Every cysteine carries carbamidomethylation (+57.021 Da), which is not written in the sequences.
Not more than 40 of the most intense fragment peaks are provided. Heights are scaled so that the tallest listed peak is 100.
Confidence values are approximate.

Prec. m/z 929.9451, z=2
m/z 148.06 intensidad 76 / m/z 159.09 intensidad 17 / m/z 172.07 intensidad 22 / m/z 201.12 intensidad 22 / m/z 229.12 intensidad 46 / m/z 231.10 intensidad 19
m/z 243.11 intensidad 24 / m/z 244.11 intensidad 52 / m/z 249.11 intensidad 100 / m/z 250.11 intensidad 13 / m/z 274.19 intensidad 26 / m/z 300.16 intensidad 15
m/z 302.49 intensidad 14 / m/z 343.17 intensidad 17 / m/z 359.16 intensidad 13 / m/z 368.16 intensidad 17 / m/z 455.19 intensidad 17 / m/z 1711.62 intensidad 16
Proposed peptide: WGVEQGAIDAIDINGATE
Match probability: 0.60
Labelled peaks: 148.06 -> y(1) | 159.09 -> Imm-W | 172.07 -> internal NG | 201.12 -> internal VE-CO | 229.12 -> internal VE | 231.10 -> y(2)-H2O | 243.11 -> internal NGA | 244.11 -> b(2) | 249.11 -> y(2) | 300.16 -> internal AID | 343.17 -> b(3) | 359.16 -> y(4)-H2O

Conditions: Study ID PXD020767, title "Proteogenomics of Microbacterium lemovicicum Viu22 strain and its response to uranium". The sample was sourced from Microbacterium sp. LEw-1055. Experimental condition: strain: Viu22. Proteins were proteolysed with trypsin. The instrument in this experiment was Q Exactive HF.